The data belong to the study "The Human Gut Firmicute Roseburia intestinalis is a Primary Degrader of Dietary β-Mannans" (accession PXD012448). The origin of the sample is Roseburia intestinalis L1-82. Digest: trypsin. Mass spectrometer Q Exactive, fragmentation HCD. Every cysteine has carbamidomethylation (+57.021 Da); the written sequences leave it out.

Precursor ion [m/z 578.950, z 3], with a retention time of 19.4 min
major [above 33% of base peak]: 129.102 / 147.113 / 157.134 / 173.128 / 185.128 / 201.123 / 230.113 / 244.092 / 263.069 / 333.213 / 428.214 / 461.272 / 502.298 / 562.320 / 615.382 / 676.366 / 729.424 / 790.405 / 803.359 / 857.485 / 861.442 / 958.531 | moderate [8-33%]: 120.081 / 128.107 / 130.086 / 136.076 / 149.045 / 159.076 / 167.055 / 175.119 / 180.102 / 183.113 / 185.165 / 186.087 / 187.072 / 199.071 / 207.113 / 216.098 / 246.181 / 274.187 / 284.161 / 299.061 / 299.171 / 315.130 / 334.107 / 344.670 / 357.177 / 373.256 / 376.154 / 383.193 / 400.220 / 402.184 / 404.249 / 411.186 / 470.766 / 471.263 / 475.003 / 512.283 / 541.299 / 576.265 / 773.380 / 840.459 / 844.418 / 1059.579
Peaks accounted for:
147.113: y_1
246.181: y_2
333.213: y_3
404.249: y_4
461.272: y_5
562.320: y_6
676.366: y_7
790.405: y_8
861.442: y_9
185.128: b_2
299.171: b_3
428.214: b_4
541.299: b_5
803.359: b_7
129.102: y_1-H2O
130.086: y_1-NH3
773.380: y_8-NH3
844.418: y_9-NH3
411.186: b_4-NH3
157.134: a_2
400.220: a_4
216.098: internal GAS
230.113: internal TGA
315.130: internal ANE
334.107: internal M(ox)DA
357.177: internal NEI
376.154: internal IM(ox)D
Assignment: LANEIM(ox)DAANNTGASVK
ID confidence: confident
Next best: none in contention
Calculated monoisotopic mass: 1733.8254 Da; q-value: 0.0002; Protein: Small ribosomal subunit protein uS7 (rpsG, C7GG89); Taxon: Roseburia intestinalis
Another precursor seems to contribute: VTTQNLEVVR, 2+, precursor 579.83. Ions: y_1 175.119, b_2 201.123, y_2 274.187, y_3 373.256, y_4 502.298, y_5 615.382, y_6 729.424, y_7 857.485, y_8 958.531, y_9 1059.579